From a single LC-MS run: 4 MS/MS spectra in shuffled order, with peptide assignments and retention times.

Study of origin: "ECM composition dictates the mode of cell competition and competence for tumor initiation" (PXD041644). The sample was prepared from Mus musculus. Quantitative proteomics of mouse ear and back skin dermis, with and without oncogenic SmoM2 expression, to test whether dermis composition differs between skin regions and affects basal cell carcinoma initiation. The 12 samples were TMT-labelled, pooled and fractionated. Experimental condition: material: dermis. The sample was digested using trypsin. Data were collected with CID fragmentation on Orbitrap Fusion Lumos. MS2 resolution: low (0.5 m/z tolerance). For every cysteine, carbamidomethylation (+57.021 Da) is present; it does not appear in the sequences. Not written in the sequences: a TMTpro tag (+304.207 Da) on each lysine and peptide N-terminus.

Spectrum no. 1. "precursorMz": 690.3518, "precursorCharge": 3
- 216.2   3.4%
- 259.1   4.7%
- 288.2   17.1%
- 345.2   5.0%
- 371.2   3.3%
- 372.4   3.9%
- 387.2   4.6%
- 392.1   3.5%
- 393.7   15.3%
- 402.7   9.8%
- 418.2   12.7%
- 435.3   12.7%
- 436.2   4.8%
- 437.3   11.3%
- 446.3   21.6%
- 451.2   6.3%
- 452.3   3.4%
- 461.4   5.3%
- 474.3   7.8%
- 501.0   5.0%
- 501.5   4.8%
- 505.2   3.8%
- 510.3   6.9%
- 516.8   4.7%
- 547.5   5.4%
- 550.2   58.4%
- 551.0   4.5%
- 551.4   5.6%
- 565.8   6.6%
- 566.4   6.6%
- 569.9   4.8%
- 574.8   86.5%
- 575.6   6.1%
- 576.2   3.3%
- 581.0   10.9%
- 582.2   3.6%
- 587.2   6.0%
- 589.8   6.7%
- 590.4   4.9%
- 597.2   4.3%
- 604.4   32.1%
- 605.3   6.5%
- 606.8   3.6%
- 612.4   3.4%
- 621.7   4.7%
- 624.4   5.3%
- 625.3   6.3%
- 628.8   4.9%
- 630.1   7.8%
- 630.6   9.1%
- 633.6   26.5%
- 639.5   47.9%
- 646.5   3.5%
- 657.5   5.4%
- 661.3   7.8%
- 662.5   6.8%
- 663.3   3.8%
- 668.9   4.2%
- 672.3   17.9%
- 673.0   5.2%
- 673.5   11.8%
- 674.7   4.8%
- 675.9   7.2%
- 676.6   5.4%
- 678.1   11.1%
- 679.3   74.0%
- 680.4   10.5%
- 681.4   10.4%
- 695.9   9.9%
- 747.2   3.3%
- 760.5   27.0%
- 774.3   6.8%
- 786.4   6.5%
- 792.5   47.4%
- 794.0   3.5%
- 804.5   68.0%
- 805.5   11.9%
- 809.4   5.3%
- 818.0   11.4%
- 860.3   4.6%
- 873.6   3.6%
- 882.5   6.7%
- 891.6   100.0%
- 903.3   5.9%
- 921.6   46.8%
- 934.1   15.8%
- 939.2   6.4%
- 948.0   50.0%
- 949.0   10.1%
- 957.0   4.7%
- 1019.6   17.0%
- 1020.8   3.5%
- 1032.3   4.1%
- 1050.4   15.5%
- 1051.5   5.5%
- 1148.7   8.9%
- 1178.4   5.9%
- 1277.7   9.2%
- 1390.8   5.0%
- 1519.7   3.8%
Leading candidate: LGESLSQEELEDM(ox)IR (prob. 99%)
Ions assigned: b6 or b13++ at 891.6; b8++ at 574.8; y5 at 679.3; b5 at 804.5; y4 at 550.2; b14++ at 948.0; b9++ at 639.5; y6 at 792.5; y7 at 921.6; b3 at 604.4; b11++ at 760.5; y10++ at 633.6; b6++ at 446.3; y2 at 288.2; b7 at 1019.6; y8 at 1050.4; y3 at 435.3; b1 or y3-NH3 at 418.2; b5 iso1 at 805.5; y9-H2O++ at 581.0; y5 iso1 at 680.4; b10++ at 695.9; b5++ at 402.7; b9 at 1277.7; b9-H2O++ at 630.6; b8 at 1148.7; y5-H2O at 661.3; b7++ at 510.3; y9++ at 589.8; b3 iso1 at 605.3; y9 at 1178.4; y8 iso1 at 1051.5; y7++ at 461.4; b10 at 1390.8; y3 iso1 at 436.2; b11 at 1519.7
RT (min): 50.1

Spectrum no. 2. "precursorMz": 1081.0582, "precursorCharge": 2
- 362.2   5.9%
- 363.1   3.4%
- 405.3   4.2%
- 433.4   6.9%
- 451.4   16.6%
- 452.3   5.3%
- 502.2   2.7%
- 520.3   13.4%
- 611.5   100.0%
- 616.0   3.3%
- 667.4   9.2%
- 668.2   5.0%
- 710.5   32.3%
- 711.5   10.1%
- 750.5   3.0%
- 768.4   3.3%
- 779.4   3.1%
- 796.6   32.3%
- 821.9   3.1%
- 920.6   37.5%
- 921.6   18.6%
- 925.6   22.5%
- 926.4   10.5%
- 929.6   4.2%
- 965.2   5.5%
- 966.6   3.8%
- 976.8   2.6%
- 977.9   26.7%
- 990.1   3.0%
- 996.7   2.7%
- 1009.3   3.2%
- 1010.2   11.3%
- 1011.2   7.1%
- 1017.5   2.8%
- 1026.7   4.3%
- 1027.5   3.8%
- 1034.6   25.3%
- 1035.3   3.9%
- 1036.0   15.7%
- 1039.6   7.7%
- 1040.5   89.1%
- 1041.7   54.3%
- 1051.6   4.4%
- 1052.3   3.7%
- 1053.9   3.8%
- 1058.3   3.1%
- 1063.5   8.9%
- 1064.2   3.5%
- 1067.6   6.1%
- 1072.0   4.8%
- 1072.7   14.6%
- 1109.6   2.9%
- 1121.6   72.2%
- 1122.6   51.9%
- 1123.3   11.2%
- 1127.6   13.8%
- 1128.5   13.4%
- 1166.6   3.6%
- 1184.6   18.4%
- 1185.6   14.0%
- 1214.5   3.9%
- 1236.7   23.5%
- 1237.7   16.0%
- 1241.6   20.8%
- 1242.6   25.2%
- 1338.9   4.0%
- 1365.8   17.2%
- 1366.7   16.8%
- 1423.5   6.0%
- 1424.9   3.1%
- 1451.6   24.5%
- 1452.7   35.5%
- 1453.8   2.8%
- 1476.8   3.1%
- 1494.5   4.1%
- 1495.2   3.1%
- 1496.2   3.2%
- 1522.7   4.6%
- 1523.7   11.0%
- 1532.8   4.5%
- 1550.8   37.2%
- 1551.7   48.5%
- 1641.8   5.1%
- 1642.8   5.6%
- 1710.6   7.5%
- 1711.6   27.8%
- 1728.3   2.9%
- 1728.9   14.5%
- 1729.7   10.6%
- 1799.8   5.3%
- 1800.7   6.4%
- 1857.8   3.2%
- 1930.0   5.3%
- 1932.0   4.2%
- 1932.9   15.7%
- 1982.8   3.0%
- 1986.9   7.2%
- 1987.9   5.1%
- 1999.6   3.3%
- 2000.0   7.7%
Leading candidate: GASFEEDSGGPLVCK (prob. 99%)
Ions assigned: y2 at 611.5; b7 at 1040.5; y8 at 1121.6; b7 iso1 at 1041.7; y8 iso1 at 1122.6; y5 at 920.6; b13 at 1550.8; b5 at 796.6; y3 at 710.5; y7 at 1034.6; y9 at 1236.7; b6 at 925.6; b10 at 1241.6; y5 iso1 at 921.6; b9 at 1184.6; y10 at 1365.8; y10 iso1 at 1366.7; y1 at 451.4; y9 iso1 at 1237.7; y13 at 1728.9; b9 iso1 at 1185.6; b8 at 1127.6; b3 at 520.3; y13 iso1 at 1729.7; b6 iso1 at 926.4; y3 iso1 at 711.5; b4 at 667.4; b1 at 362.2; y12 iso1 at 1642.8; y1 iso1 at 452.3; y12 at 1641.8; b13-H2O at 1532.8; a2 at 405.3; b9-H2O at 1166.6; b5-NH3 at 779.4; y11-H2O at 1476.8; b8-H2O at 1109.6
RT (min): 47.2

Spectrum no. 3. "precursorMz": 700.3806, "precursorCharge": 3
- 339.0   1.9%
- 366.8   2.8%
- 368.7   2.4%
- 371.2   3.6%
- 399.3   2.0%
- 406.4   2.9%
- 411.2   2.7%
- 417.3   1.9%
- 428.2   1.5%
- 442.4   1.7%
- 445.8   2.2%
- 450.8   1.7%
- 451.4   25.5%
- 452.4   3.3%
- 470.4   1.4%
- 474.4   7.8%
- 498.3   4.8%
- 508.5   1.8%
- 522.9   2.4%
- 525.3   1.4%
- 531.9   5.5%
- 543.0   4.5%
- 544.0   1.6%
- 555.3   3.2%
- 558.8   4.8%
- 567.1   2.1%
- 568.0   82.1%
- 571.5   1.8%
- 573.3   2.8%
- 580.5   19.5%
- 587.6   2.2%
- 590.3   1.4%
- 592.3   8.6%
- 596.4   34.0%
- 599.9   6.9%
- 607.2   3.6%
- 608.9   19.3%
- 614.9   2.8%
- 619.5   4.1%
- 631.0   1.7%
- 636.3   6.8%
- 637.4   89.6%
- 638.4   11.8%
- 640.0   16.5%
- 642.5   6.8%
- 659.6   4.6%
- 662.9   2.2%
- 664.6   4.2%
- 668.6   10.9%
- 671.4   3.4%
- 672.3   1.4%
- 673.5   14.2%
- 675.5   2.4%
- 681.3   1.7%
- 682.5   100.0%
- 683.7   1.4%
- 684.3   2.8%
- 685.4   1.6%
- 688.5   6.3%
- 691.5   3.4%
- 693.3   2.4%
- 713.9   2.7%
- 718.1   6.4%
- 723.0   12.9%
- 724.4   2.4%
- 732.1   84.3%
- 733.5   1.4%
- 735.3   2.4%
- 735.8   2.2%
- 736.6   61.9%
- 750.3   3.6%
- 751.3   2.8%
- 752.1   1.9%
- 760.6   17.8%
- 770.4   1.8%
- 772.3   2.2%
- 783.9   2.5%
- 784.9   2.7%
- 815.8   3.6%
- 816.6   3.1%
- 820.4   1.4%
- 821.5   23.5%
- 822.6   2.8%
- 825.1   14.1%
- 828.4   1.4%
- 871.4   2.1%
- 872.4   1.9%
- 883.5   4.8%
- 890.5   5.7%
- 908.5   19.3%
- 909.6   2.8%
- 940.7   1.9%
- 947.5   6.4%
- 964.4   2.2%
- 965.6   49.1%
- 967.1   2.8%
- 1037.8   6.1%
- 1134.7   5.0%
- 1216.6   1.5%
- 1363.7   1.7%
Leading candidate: TGETGASGPPGFVGEK (prob. 99%)
Ions assigned: b12++ at 682.5; y3 at 637.4; b13++ at 732.1; y8++ at 568.0; y4 at 736.6; b8 at 965.6; y9++ at 596.4; y1 at 451.4; b6 at 821.5; y2 or b10++ at 580.5; b7 at 908.5; b11++ at 608.9; b14++ at 760.6; y10++ at 640.0; b12-H2O++ at 673.5; b15++ at 825.1; b13-H2O++ at 723.0; y3 iso1 at 638.4; b3 at 592.3; b8-H2O at 947.5; y7 at 1037.8; b7-H2O at 890.5; b9++ at 531.9; y8 at 1134.7; y5 at 883.5; y3-H2O at 619.5; y1 iso1 at 452.4; b1 at 406.4; b6 iso1 at 822.6; b7 iso1 at 909.6; y4++ at 368.7; b4 at 693.3; b12 at 1363.7
RT (min): 42.7

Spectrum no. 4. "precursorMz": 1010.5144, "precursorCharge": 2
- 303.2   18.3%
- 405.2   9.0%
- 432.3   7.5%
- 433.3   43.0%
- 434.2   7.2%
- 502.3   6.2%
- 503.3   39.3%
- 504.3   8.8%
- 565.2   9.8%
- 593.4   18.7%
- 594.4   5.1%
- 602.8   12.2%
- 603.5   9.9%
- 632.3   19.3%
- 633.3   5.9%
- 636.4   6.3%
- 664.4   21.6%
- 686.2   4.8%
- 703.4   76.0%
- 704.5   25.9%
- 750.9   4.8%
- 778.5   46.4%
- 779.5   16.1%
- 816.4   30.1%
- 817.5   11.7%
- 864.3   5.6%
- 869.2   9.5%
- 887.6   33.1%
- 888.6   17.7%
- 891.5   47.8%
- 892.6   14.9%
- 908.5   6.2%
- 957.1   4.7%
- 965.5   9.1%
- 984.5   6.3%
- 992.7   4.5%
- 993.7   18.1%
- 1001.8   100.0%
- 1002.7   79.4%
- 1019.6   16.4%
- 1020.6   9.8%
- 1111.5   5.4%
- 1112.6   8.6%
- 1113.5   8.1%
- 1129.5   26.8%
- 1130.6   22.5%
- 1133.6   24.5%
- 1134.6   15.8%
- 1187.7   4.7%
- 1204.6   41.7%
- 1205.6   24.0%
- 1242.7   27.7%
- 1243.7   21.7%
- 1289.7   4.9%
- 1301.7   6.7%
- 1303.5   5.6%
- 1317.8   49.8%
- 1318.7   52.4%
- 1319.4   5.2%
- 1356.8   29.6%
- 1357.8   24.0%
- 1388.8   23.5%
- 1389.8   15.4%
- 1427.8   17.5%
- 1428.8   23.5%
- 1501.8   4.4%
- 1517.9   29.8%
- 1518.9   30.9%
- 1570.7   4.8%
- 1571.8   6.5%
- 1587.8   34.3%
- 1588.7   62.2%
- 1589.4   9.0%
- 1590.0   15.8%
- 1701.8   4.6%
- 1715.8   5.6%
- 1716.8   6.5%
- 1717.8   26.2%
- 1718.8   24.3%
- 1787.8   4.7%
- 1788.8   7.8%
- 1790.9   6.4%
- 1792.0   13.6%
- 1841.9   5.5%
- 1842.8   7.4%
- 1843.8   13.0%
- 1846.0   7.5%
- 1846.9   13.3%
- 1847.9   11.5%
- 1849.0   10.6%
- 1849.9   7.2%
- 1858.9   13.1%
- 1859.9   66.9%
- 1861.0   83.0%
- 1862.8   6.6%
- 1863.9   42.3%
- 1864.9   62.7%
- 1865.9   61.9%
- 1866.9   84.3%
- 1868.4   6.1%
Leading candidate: QCANLQNAIAEAEQR (prob. 99%)
Ions assigned: precursor-H2O++ at 1001.8; y6 at 703.4; b12 at 1588.7; b9 at 1317.8; b5 at 891.5; b4 at 778.5; b1 at 433.3; b8 at 1204.6; y4 at 503.3; y14 at 1587.8; y8 at 887.6; b11 iso1 at 1518.9; y7 at 816.4; b11 at 1517.9; y12 at 1356.8; y11 at 1242.7; y10 at 1129.5; b13 at 1717.8; y6 iso1 at 704.5; b7 at 1133.6; b13 iso1 at 1718.8; b8 iso1 at 1205.6; y12 iso1 at 1357.8; b10 at 1388.8; y10 iso1 at 1130.6; y11 iso1 at 1243.7; b3 at 664.4; y5 at 632.3; b2 at 593.4; y2 at 303.2; y8 iso1 at 888.6; y13 at 1427.8; b6 at 1019.6; b4 iso1 at 779.5; b7 iso1 at 1134.6; b10 iso1 at 1389.8; b5 iso1 at 892.6; y7 iso1 at 817.5; a2 or y10++ at 565.2; b6 iso1 at 1020.6; a1 at 405.2; y4 iso1 at 504.3; y10-NH3 at 1112.6; y3 at 432.3; b14 at 1846.0; b1 iso1 at 434.2; b12-NH3 at 1571.8; y9-NH3 at 984.5; a3 at 636.4; y5 iso1 at 633.3; y10-H2O at 1111.5; b2 iso1 at 594.4; a9 at 1289.7; b8-NH3 at 1187.7
RT (min): 46.9